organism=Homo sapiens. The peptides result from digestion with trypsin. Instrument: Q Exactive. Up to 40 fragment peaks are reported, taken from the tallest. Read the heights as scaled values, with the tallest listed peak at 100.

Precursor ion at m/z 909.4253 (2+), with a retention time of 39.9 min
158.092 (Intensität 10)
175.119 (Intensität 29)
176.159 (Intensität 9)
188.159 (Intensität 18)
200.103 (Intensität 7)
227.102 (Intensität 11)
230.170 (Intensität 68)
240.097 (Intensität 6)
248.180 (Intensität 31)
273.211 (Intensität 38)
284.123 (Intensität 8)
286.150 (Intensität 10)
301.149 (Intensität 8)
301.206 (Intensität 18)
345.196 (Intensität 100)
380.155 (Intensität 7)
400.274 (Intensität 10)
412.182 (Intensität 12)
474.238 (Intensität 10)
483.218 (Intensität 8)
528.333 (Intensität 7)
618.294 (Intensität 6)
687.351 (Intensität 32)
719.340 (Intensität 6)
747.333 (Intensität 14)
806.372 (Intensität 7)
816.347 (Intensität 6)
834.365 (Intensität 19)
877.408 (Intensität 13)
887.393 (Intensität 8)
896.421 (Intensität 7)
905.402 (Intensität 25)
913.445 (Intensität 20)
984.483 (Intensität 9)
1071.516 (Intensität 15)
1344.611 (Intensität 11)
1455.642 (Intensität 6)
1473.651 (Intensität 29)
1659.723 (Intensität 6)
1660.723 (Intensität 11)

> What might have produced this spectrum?
* [+229.1629]-N[+0.9840]EGSESAPEGQAQQR 0.99

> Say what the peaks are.
- 158.092: y1-17
- 175.119: y1
- 200.103: int. QA
- 227.102: int. PE
- 230.170: intact tag
- 284.123: int. PEG
- 286.150: y2-17
- 345.196: b1
- 412.182: int. PEGQ
- 474.238: b2
- 483.218: int. PEGQA
- 618.294: b4
- 687.351: y6
- 719.340: a5
- 747.333: b5
- 806.372: a6
- 816.347: b6-18
- 834.365: b6
- 877.408: a7
- 887.393: b7-18
- 896.421: y8-17
- 905.402: b7
- 913.445: y8
- 984.483: y9
- 1071.516: y10
- 1344.611: y13
- 1455.642: y14-18
- 1473.651: y14